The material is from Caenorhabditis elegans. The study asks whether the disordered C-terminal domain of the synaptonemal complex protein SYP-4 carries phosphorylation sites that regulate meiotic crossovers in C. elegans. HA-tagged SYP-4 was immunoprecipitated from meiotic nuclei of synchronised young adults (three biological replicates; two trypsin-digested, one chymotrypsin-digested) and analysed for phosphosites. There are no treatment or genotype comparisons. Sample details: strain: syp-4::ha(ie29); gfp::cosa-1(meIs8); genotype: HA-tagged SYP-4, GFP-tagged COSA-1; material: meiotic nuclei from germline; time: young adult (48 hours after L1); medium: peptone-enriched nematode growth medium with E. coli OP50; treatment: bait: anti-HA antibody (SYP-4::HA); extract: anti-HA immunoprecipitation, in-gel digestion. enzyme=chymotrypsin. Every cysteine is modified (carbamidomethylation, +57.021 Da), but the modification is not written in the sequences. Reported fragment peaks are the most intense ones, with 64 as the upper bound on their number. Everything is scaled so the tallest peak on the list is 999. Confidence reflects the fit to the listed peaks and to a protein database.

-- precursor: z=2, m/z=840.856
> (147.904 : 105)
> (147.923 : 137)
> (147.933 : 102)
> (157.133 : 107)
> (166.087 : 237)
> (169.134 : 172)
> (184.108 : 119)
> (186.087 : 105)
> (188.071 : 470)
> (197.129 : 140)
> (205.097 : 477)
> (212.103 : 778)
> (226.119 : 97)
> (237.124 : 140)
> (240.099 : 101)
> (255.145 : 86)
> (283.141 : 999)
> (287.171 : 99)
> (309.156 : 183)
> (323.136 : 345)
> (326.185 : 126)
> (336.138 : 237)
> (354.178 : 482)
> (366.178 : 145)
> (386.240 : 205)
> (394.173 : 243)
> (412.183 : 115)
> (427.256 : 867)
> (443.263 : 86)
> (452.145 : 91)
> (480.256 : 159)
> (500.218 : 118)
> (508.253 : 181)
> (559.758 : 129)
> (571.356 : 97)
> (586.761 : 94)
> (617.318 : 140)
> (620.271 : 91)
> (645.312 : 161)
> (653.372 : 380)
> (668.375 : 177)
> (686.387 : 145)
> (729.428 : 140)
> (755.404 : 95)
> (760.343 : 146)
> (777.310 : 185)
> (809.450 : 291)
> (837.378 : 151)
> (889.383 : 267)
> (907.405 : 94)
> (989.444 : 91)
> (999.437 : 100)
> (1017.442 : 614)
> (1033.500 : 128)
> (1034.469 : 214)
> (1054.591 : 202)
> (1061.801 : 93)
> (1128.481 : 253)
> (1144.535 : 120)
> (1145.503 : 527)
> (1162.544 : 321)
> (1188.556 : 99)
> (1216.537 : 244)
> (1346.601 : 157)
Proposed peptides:
- LADAHHDEQQAEMW - 0.99
Molecular formula: C71H101N21O25S | Explained intensity: 27% | Backbone bonds with an ion: 9 of 13 | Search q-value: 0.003 | Neutral mass: 1679.697 Da
Ion assignments: 205.097 [y1], 336.138 [y2], 508.253 [b5], 645.312 [b6], 760.343 [b7], 889.383 [b8], 1017.442 [b9], 1145.503 [b10], 1216.537 [b11], 999.437 [b9-18], 500.218 [b9-18^2+], 1128.481 [b10-17], 157.133 [a2], 480.256 [a5], 617.318 [a6], 989.444 [a9]